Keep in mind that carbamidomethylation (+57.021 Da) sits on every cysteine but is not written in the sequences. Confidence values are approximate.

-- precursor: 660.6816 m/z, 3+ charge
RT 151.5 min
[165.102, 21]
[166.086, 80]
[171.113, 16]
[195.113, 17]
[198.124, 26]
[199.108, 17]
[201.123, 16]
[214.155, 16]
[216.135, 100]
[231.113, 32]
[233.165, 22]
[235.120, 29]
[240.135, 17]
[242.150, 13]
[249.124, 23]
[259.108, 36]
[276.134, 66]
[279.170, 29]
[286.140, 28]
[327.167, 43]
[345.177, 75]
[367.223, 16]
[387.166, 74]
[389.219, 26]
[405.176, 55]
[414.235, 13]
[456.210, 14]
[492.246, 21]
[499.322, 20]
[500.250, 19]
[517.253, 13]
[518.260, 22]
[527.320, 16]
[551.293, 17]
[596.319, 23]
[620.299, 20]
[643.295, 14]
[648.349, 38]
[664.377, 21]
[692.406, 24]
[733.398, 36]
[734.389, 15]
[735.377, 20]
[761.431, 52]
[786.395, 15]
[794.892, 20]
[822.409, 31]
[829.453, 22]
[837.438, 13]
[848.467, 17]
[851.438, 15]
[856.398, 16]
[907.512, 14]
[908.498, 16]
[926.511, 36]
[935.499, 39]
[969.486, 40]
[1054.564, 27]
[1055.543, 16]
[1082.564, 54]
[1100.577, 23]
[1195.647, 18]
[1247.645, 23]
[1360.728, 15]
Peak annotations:
m/z 166.086: y1
m/z 198.124: b2-H2O
m/z 199.108: b2-NH3
m/z 216.135: b2
m/z 279.170: y2
m/z 327.167: b3-H2O
m/z 345.177: b3
m/z 387.166: internal EFQ-H2O
m/z 389.219: internal FQL
m/z 405.176: internal EFQ
m/z 414.235: internal GKDL
m/z 492.246: b4
m/z 518.260: internal EFQL
m/z 620.299: b5
m/z 648.349: internal PHGKDL
m/z 692.406: y6
m/z 794.892: b14 2+
m/z 829.453: y7
m/z 851.438: b15 2+
m/z 908.498: y8-H2O
m/z 926.511: y8
m/z 1082.564: y10-H2O
m/z 1100.577: y10
m/z 1247.645: y11
m/z 1360.728: y12
Rank 1: SKEFQLFSSPHGKDLLF (99%)
Monoisotopic mass: 1979.0153 Da
Share of listed intensity explained: 50%
Bond coverage: 12 of 16
Protein: Serotransferrin (TF, P02787)
Position in protein: 298-314
Residues whose order the peaks leave open: S1-K2, G12-D14

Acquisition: The sample was sourced from Homo sapiens. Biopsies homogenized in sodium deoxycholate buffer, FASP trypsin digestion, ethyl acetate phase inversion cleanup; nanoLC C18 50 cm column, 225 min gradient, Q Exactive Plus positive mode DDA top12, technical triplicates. Conditions of this sample: material: colon mucosa biopsy (sigmoid); clinical group: ulcerative colitis (non-inflamed tissue); method: nanoLC C18, Q Exactive Plus, positive DDA, label-free. These are HCD spectra.